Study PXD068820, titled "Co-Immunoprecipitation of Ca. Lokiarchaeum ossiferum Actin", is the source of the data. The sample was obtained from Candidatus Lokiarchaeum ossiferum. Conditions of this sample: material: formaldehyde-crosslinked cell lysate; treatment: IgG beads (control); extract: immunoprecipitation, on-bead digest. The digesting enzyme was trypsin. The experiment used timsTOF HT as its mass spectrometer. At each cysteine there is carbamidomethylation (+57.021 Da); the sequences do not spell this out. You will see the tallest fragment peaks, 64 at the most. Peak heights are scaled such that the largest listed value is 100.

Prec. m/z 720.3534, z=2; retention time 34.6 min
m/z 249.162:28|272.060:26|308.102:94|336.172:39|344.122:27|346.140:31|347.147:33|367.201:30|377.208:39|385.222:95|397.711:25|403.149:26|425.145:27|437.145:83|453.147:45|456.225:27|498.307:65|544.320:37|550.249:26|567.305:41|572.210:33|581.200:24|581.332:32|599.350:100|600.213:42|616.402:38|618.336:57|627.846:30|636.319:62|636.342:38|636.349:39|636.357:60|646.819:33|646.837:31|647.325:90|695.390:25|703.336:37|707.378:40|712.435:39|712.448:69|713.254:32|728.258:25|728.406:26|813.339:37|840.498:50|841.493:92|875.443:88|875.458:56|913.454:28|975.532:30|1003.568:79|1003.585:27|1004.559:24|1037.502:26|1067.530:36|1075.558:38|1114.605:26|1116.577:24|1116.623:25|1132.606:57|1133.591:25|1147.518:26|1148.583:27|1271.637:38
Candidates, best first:
  FCEYGAITIHTK	0.99
Modified residues: only the fixed ones | Elemental formula: C65H98N16O19S | Calculated mass: 1438.6915 Da | Mass error: +0.5 ppm | Share of listed intensity explained: 32% | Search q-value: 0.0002 | Protein match: Ion-translocating oxidoreductase complex subunit B (NEF87_000183, A0ABY6HK50) | Order taken from the database: G5-A6, H10-K12
Fragment ions: 599.350 y5; 385.222 y3; 308.102 b2; 437.145 b3; 1003.568 y9; 498.307 y4; 1132.606 y10; 840.498 y8; 453.147 int(CEY); 600.213 b4; 712.435 y6; 646.819 y11++; 581.332 y5-H2O; 1114.605 y10-H2O; 728.258 b6